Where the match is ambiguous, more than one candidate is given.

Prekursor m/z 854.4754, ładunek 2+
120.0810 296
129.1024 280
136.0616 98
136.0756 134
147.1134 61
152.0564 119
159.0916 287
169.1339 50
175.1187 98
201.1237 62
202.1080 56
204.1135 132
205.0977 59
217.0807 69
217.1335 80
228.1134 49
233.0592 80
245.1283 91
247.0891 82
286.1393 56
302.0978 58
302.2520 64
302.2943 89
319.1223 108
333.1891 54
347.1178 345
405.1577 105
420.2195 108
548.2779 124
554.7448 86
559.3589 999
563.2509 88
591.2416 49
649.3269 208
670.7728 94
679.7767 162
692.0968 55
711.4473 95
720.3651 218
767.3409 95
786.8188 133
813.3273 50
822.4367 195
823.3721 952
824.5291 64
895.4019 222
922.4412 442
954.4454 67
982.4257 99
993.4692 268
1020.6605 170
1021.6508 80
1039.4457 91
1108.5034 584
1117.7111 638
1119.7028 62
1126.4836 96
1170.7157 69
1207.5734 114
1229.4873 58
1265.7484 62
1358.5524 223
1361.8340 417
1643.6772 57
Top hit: WC(+57.02)PFPPVLGPLVLGR
Reliability: likely
Also possible: none in contention
Annotated peaks: F immonium = 120.0810; W immonium = 159.0916; y_1 = 175.1187; a_2 = 319.1223; b_2 = 347.1178; int. C(+57.02)PF = 405.1577; y_11++ = 559.3589; b_4 = 591.2416; y_7 = 711.4473; b_6-H2O = 767.3409; y_8 = 824.5291; y_10 = 1020.6605; y_11 = 1117.7111; y_13 = 1361.8340

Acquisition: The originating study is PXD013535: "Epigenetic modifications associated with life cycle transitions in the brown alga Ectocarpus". The origin of the sample is Ectocarpus siliculosus. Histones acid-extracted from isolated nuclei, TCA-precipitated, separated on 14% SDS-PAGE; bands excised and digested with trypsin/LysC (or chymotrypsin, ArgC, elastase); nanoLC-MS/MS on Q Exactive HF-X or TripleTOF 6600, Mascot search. Sample conditions: strain: Ec32; material: histones from isolated nuclei; extract: acid-extracted histones, SDS-PAGE gel band, protease digest. The peptides come from proteins digested with trypsin. Fragmentation: HCD; instrument: Q Exactive HF-X.